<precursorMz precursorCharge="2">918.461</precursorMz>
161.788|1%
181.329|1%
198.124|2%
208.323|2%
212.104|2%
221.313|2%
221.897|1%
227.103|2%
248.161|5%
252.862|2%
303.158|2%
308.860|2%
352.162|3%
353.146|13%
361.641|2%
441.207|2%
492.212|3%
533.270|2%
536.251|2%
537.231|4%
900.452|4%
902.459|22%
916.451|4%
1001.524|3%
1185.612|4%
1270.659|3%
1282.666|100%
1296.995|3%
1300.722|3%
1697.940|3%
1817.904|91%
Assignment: QPGSPSPPSVPESGQGVTK (prob. 90%)
Modifications: none | Elemental formula: C78H126N22O29 | Share of listed intensity explained: 56% | Bonds covered: 5 of 18 | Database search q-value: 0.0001 | Neutral mass: 1834.907 Da | Stretches of unproven order: Q1-S6, P8-S9, P11-V17, T18-K19
Peak assignments:
161.788|1% unknown
181.329|1% unknown
198.124|2% a2
208.323|2% unknown
212.104|2% unknown
221.313|2% unknown
221.897|1% unknown
227.103|2% int(PE)
248.161|5% y2
252.862|2% unknown
303.158|2% unknown
308.860|2% unknown
352.162|3% b4-H2O
353.146|13% b4-NH3
361.641|2% unknown
441.207|2% unknown
492.212|3% unknown
533.270|2% unknown
536.251|2% b6-H2O
537.231|4% b6-NH3
900.452|4% unknown
902.459|22% y9
916.451|4% b10-H2O
1001.524|3% y10
1185.612|4% y12
1270.659|3% unknown
1282.666|100% y13
1296.995|3% unknown
1300.722|3% unknown
1697.940|3% unknown
1817.904|91% unknown

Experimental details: Taxon: Mus musculus. Sample conditions: material: RNA pull-down eluate from differentiated neuronal cell lysate; extract: desthiobiotinylated RNA affinity purification. Digested with trypsin. For these measurements the instrument was Q Exactive HF. Fragment peaks have been charge-reduced to 1+ wherever their charge could be determined.